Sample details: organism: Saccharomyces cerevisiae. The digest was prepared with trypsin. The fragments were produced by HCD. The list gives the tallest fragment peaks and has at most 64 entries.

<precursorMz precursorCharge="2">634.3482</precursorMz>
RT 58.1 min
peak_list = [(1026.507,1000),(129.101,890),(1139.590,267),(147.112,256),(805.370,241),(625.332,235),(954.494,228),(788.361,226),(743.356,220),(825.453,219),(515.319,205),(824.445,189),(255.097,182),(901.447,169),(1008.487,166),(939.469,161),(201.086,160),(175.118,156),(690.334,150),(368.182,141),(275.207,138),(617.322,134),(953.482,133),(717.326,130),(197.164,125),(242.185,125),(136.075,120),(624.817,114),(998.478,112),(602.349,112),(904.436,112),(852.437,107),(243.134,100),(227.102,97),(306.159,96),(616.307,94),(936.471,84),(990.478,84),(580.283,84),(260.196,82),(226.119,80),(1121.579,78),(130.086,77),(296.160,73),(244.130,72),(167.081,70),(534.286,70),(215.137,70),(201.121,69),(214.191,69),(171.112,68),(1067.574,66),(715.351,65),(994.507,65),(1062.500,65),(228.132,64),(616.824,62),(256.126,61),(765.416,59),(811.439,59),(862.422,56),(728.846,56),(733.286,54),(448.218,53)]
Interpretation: KISSSYSPSALK, probability 0.99
Modifications: none
Formula: C56H94N14O19
Theoretical neutral mass: 1266.6820 Da
Precursor error: -0.1 ppm
Matched intensity: 47%
Bonds covered: 9 of 11
Peak labels:
m/z 1026.507: y10
m/z 129.101: y1-H2O
m/z 1139.590: y11
m/z 147.112: y1
m/z 625.332: parent-H2O++
m/z 515.319: y5
m/z 1008.487: b10
m/z 939.469: y9
m/z 368.182: b7-H2O++
m/z 242.185: b2
m/z 136.075: immonium Y
m/z 602.349: y6
m/z 852.437: y8
m/z 990.478: b10-H2O
m/z 260.196: y2
m/z 1121.579: b11
m/z 130.086: y1-NH3
m/z 214.191: a2
m/z 256.126: internal PSA
m/z 765.416: y7